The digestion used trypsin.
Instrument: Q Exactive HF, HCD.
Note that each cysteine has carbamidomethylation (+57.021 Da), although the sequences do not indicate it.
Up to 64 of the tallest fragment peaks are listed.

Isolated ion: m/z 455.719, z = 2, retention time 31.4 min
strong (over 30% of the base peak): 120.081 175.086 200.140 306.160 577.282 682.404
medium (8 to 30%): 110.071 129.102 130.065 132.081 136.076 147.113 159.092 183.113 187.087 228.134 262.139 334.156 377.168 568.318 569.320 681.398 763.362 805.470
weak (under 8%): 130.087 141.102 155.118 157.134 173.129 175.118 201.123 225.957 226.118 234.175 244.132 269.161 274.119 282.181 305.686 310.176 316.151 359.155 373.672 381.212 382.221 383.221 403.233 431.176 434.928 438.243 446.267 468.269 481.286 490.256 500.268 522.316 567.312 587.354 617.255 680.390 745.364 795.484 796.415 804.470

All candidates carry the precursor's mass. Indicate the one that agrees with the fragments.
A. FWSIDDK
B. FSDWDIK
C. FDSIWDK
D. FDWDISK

Answer: A
Count the b and y ions that match: 7 for A, 2 for B, 3 for C and 2 for D.

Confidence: 0.99
Assigned peaks:
| m/z | ion |
|---|---|
| 120.08 | imm. F |
| 129.10 | y1-18 |
| 130.09 | y1-17 |
| 147.11 | y1 |
| 159.09 | imm. W |
| 173.13 | int(SI-28) |
| 183.11 | int(SI-18) |
| 201.12 | int(SI) |
| 244.13 | y2-18 |
| 262.14 | y2 |
| 274.12 | int(WS) |
| 306.16 | a2 |
| 316.15 | int(SID) |
| 334.16 | b2 |
| 359.16 | y3-18 |
| 373.67 | y6-17^2 |
| 377.17 | y3 |
| 431.18 | int(SIDD) |
| 490.26 | y4 |
| 577.28 | y5 |
| 763.36 | y6 |